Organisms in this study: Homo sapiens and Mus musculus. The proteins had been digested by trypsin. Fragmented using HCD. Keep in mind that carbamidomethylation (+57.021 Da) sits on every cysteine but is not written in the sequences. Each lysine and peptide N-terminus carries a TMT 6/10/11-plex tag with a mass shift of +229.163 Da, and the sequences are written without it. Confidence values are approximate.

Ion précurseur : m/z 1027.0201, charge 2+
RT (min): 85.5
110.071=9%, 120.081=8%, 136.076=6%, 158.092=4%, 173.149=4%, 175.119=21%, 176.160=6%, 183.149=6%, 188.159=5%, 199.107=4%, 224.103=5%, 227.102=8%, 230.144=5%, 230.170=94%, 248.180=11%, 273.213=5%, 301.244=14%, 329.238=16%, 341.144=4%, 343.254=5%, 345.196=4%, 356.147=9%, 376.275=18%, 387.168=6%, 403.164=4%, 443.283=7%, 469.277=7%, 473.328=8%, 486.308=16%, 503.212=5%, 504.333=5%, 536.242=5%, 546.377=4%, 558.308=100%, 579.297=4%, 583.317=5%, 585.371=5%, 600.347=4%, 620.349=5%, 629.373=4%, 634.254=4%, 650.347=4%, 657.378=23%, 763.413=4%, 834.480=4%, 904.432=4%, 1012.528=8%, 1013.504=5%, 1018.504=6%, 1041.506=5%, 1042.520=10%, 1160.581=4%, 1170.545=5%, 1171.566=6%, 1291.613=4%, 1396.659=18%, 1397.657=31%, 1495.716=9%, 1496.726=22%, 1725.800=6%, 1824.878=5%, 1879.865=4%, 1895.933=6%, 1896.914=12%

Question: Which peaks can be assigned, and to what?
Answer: 120.081 imm(F), 136.076 imm(Y), 158.092 y1-NH3, 175.119 y1, 199.107 int. PE-CO, 227.102 int. PE, 230.170 whole tag, 301.244 a1, 329.238 b1, 356.147 int. PEE, 443.283 b2, 469.277 y4-NH3, 486.308 y4, 503.212 int. PEEF, 558.308 b3, 583.317 y5-NH3, 600.347 y5, 634.254 int. PEEFM, 657.378 b4, 763.413 y6, 1012.528 b7, 1018.504 parent-NH3²⁺, 1041.506 y8, 1170.545 y9, 1396.659 y11, 1495.716 y12

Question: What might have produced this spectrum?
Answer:
  VNDVPEEFMYNPLTR	confident, 99%

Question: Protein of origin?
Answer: Protein transport protein Sec24B (SEC24B, O95487, Homo sapiens), residues 632 to 646 (not unique: other genes encoding it, 1).

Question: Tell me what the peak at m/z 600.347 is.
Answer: The ion y5 accounts for m/z 600.347: the last 5 residues (NPLTR), charge 1+.

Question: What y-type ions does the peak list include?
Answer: y1, y4, y5, y6, y8, y9, y11 and y12.